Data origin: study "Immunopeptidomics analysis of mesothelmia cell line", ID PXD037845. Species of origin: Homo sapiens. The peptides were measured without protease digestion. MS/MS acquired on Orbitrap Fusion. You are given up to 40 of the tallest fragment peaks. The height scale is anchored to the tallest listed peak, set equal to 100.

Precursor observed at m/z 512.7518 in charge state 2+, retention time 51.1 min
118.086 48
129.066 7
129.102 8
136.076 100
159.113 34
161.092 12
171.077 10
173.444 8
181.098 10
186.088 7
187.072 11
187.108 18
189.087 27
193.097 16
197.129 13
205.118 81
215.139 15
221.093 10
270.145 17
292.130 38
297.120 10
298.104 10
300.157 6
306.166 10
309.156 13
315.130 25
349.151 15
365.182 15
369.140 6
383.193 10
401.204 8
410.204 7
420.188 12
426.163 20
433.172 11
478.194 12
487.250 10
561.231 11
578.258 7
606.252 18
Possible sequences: {"AGYQGEITSV": "confident"}
PTMs: none | Chemical formula: C44H69N11O17 | Calculated monoisotopic mass: 1023.4873 Da | Error: +1.7 ppm | Explained intensity: 74% | Backbone bonds with an ion: 7 of 9 | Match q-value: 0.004 | Source protein: Negative elongation factor C/D (NELFCD, Q8IXH7) | Residues: 182-191 | Order not shown by the fragments: A1-G2, G5-E6
Peak annotations: 118.09 y1; 129.07 b2; 136.08 Imm-Y; 161.09 internal TS-CO; 171.08 internal TS-H2O; 186.09 internal QG; 187.07 internal GE; 187.11 y2-H2O; 189.09 internal TS; 193.10 internal GY-CO; 197.13 internal IT-H2O; 205.12 y2; 215.14 internal IT; 221.09 internal GY; 292.13 b3; 297.12 internal QGE-H2O; 300.16 internal GEI; 306.17 y3; 315.13 internal QGE; 349.15 internal GYQ; 401.20 internal GEIT; 420.19 b4; 478.19 internal YQGE; 578.26 a6; 606.25 b6